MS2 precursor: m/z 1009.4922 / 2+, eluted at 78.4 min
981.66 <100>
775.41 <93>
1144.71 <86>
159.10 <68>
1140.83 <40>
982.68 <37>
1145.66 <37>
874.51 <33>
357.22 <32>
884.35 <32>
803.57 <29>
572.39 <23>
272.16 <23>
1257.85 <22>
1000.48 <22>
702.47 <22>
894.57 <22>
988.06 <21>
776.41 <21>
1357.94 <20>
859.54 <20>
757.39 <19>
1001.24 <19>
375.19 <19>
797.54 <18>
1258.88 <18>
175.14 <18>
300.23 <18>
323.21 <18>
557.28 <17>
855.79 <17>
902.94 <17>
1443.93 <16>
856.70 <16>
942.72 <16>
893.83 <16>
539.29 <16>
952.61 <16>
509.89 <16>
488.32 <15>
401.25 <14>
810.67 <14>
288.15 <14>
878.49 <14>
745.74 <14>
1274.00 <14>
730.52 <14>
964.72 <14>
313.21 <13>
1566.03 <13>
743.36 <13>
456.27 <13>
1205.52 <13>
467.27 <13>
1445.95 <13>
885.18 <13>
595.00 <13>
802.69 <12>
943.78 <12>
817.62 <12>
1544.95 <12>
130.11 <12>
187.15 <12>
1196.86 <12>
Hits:
1) TGEDATWIYPSPLQFHR | 0.99
Modifications: none | Monoisotopic mass: 2016.9694 Da | Error: +0.2 ppm | Source protein: Holocytochrome c-type synthase (TGME49_293390, A0A125YRJ4) | Residues: 247-263 | Species: Toxoplasma gondii | Neutral mass: 2016.970 Da
Annotation: y1 +R at 175.14, y6 at 797.54, y8 +PS at 981.66, y9 +Y at 1144.71, y10 +I at 1257.85, y11 +W at 1443.93, y12 +T at 1544.95, b3 +TGE at 288.15, b8 at 874.51, b5-H2O at 456.27, b6-H2O at 557.28, b7-H2O at 743.36, a4 at 375.19, prec-H2O++ at 1000.48, y8 iso1 at 982.68, y9 iso1 at 1145.66, y10 iso1 at 1258.88

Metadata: Species sampled: Toxoplasma gondii. Protein digestion was performed with trypsin. Run on Orbitrap Eclipse. MS2 resolution: low (0.5 m/z tolerance).